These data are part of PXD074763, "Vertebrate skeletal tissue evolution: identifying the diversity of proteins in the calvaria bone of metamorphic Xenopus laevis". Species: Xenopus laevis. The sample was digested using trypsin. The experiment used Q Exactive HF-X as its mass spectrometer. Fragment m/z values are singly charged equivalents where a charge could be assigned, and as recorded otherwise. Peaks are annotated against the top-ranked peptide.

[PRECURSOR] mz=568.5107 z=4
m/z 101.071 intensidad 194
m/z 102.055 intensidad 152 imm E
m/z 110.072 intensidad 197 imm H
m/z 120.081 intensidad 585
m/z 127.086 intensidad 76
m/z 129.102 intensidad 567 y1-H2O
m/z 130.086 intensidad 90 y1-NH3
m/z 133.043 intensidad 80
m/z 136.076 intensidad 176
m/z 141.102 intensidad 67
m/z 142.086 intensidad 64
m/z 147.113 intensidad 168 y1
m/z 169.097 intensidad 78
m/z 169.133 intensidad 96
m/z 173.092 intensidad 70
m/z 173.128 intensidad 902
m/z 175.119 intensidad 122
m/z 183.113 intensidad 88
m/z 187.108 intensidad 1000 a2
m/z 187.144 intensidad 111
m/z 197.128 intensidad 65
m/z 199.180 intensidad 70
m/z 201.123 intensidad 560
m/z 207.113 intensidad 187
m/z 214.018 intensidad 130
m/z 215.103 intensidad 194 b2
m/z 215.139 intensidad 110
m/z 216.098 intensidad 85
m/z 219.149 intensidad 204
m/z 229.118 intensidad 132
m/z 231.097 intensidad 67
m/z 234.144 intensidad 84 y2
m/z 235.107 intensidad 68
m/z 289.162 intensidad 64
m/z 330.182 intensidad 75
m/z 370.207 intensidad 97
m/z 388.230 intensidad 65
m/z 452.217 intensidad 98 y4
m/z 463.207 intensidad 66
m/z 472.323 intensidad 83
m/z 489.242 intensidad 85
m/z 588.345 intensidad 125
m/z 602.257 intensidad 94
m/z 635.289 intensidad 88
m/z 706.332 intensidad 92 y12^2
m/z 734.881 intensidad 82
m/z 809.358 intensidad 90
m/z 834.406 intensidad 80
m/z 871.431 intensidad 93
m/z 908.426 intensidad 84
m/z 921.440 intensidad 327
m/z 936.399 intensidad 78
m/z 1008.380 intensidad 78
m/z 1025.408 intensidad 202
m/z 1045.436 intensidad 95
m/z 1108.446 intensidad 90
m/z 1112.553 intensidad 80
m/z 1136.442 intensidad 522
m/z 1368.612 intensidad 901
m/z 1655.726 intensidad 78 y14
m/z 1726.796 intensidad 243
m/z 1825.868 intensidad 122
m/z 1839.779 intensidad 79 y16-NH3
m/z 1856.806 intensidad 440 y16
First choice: DVSLSNEDLNHSEEHISMSK
Estimated probability: 0.90
Mods: none; Calculated mass: 2270.0121 Da; Matched intensity: 28%; Backbone bonds with an ion: 7 of 19; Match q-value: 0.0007; Order not fixed by the main ion series: D1-V2, S3-L4, S5-N6, E7-D8, L9-I16, S17-M18